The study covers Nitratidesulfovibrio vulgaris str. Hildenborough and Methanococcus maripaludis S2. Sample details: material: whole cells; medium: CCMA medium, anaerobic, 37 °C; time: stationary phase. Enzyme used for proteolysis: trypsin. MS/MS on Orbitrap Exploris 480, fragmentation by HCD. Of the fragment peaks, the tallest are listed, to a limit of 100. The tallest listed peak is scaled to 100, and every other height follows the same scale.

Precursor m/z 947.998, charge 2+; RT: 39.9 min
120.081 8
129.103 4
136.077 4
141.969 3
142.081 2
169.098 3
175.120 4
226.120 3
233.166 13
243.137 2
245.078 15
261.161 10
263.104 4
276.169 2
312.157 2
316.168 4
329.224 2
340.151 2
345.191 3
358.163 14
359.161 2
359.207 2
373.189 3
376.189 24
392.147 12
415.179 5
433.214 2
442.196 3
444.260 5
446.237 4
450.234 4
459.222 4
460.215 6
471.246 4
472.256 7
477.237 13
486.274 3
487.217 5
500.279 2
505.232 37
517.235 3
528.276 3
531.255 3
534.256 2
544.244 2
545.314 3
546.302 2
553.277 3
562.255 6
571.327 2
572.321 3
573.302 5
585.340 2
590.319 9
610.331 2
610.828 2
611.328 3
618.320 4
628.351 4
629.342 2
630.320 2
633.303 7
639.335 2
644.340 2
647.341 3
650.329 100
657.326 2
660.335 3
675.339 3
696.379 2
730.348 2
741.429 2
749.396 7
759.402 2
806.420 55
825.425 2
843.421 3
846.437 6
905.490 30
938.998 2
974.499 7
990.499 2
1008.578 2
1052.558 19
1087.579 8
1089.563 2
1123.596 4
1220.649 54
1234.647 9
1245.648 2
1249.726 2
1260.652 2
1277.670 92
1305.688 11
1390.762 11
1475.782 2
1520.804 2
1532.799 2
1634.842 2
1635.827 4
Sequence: LFDEIGPAFVGVPGGYTR - 0.99
PTMs: none
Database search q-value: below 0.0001
Species: Nitratidesulfovibrio vulgaris
Measured neutral mass: 1893.981 Da
Order not fixed by the main ion series: L1-F2, G14-Y16
Peak assignments:
- 650.329: y6
- 1277.670: y13
- 806.420: y8
- 1220.649: y12
- 505.232: b4
- 905.490: y9
- 376.189: b3
- 1052.558: y10
- 245.078: int. DE
- 358.163: int. DEI
- 477.237: a4
- 233.166: a2
- 392.147: int. FDE
- 1390.762: y14
- 261.161: b2
- 590.319: a5
- 120.081: imm. F
- 749.396: y7
- 472.256: int. PAFVG
- 633.303: y6-NH3
- 487.217: b4-H2O
- 175.120: y1
- 136.077: imm. Y
- 263.104: int. FD
- 1123.596: y11
- 618.320: b5
- 316.168: int. PAF
- 373.189: int. GPAF
- 169.098: int. PA
- 611.328: y12++ M+1
- 226.120: int. GPA
- 647.341: a6
- 675.339: b6
- 553.277: y5
- 243.137: int. EI
- 610.828: y12++
- 657.326: b6-H2O
- 990.499: b9
- 571.327: int. PAFVGV
- 825.425: b8-H2O
- 1245.648: b12
- 1089.563: b10
- 340.151: int. DEI-H2O
- 276.169: y2
- 639.335: y13++
- 1260.652: y13-NH3